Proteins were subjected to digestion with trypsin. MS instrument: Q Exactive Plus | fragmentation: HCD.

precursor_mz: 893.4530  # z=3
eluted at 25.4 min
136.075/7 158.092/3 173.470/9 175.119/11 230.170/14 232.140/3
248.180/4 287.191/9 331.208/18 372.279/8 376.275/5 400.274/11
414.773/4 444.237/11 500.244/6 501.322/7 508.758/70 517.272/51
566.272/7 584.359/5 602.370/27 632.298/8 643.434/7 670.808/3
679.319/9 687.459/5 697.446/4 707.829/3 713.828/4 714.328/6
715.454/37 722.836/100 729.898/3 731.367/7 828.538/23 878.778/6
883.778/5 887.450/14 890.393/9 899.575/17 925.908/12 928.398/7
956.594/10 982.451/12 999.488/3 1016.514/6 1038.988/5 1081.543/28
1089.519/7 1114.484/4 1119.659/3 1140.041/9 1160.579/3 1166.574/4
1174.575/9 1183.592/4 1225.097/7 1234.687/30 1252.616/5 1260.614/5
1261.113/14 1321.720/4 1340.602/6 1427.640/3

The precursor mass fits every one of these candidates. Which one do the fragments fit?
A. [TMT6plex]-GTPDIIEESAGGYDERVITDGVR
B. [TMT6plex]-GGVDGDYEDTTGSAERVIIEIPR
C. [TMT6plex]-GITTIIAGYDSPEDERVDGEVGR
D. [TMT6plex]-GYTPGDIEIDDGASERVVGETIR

[TMT6plex]-GITTIIAGYDSPEDERVDGEVGR, choice C. Looking at matched b and y ions, we get 5 for A, 3 for B, 32 for C and 3 for D.

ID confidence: confident
Peak annotations:
ion	m/z
Imm-Y	136.08
y1-17	158.09
y1	175.12
cleaved tag	230.17
y2	232.14
b1	287.19
y3	331.21
a2	372.28
b2	400.27
y8^2+	444.24
y5-17	500.24
b3	501.32
y9^2+	508.76
y5	517.27
y10^2+	566.27
b4-18	584.36
b4	602.37
y6	632.30
y12-17^2+	670.81
y12^2+	679.32
a5	687.46
b5-18	697.45
y13-18^2+	713.83
y13-18^2+ isotope	714.33
b5	715.45
y13^2+	722.84
y7	731.37
b6	828.54
precursor-18^3+	887.45
y16^2+	890.39
b7	899.58
y17^2+	925.91
b8	956.59
y18^2+	982.45
y9-17	999.49
y9	1016.51
y19^2+	1038.99
b18^2+	1081.54
y20^2+	1089.52
b9	1119.66
y21^2+	1140.04
b20^2+	1174.58
b10	1234.69
b22^2+	1252.62
b11	1321.72
y12-17	1340.60
y13-17	1427.64